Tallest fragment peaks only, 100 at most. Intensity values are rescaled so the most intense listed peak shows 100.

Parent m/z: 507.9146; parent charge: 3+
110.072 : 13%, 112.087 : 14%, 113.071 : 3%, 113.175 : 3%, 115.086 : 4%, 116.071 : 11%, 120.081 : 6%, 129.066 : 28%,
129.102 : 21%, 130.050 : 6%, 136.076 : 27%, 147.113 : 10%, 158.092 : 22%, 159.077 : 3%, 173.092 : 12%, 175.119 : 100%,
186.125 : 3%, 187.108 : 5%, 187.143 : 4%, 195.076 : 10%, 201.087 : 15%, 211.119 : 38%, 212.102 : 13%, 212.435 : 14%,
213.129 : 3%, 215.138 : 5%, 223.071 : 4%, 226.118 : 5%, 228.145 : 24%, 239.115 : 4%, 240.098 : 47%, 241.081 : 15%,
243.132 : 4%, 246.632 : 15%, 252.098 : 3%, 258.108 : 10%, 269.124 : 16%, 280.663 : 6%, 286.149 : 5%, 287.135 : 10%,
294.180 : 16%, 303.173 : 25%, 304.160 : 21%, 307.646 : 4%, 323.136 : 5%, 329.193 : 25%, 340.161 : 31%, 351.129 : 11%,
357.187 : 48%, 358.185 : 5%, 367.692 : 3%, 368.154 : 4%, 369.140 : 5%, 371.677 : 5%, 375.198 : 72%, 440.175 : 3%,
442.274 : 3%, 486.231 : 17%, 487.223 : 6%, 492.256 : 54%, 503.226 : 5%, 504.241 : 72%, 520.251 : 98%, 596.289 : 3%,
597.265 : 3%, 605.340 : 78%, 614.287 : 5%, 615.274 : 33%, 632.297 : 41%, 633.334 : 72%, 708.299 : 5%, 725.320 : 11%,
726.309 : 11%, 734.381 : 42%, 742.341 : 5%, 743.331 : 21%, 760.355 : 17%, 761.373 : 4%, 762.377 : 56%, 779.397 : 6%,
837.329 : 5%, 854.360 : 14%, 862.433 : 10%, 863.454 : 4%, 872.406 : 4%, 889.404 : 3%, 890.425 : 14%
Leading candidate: AREYLEQQEAER - confident, 99%
Mods: none
Formula: C63H100N20O24
Calculated monoisotopic mass: 1520.7219 Da
Error: +0.0 ppm
Explained intensity: 74%
Bonds covered: 10 of 11
Protein: Transcription termination/antitermination protein NusA (nusA, N0BCN7)
Peak assignments:
175.12 y1
520.25 b4
605.34 a5
633.33 b5
375.20 y3
504.24 y4
762.38 b6
492.26 a4
357.19 b3
240.10 EQ-H2O internal
734.38 a6
632.30 y5
211.12 b2-NH3
615.27 y5-NH3
340.16 b3-NH3
136.08 imm(Y)
329.19 a3
228.15 b2
158.09 y1-NH3
743.33 y6-NH3
304.16 y2
760.36 y6
486.23 y4-H2O
201.09 EA internal
112.09 imm(R-NH3)
173.09 EA-CO internal
287.14 y2-NH3
258.11 EQ internal
286.15 y2-H2O
371.68 y6-H2O 2+
503.23 b4-NH3
614.29 y5-H2O
215.14 LE-CO internal
742.34 y6-H2O
761.37 precursor 2+
307.65 y5-H2O 2+
243.13 LE internal
889.40 y7

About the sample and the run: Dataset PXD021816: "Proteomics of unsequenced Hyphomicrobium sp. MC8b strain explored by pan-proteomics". The sample was prepared from Hyphomicrobium sp. MC8b. Protein digestion was performed with trypsin. Instrument | Q Exactive HF.